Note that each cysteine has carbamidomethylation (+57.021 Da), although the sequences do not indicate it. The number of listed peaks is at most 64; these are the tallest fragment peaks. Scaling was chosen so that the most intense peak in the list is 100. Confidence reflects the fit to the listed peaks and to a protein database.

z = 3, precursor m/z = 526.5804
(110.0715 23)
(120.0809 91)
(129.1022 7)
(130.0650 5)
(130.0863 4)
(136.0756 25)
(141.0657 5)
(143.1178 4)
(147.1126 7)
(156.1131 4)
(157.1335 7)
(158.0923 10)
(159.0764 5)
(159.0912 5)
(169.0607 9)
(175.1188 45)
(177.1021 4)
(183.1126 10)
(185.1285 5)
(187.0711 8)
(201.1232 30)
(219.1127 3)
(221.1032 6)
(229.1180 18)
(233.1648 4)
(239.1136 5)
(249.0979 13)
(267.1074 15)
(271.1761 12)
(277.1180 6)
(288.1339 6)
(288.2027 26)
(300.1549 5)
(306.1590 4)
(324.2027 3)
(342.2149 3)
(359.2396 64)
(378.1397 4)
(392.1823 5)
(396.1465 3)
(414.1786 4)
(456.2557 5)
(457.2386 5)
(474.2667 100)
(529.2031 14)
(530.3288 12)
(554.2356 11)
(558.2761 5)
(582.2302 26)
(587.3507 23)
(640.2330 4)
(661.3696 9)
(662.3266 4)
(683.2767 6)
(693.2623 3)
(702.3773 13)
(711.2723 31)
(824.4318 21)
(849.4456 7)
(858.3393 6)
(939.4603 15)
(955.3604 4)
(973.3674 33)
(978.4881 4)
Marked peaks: y1 (175.1188), y2 (288.2027), y3 (359.2396), y4 (474.2667), y5 (587.3507), y6 (702.3773), y7 (849.4456), y8 (978.4881), y9++ (558.2761), b2 (187.0711), y1-NH3 (158.0923), y2-NH3 (271.1761), y3-NH3 (342.2149), y4-H2O (456.2557), y4-NH3 (457.2386), b2-H2O (169.0607), b5-H2O (582.2302), b6-H2O (711.2723), b7-H2O (858.3393), b8-H2O (973.3674), a2 (159.0764), int(AL-CO) (157.1335), int(AL) (185.1285), int(DI-CO) (201.1232), int(DI) (229.1180), int(EH-CO) (239.1136), int(EH-H2O) (249.0979), int(EH) (267.1074), int(FE) (277.1180), int(IDA) (300.1549), int(FEH) (414.1786), int(HEFD) (529.2031), H immonium (110.0715), F immonium (120.0809)
Candidate peptides: {"EGFEHEFDIDALR": "99%"}
Mods: none
Formula: C70H100N18O24
Error: +2.3 ppm
Share of listed intensity explained: 77%
Stretches of unproven order: E1-G2, F3-E4

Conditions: Enzyme used for proteolysis: trypsin. Tandem mass spectra were obtained on Q Exactive by means of HCD fragmentation.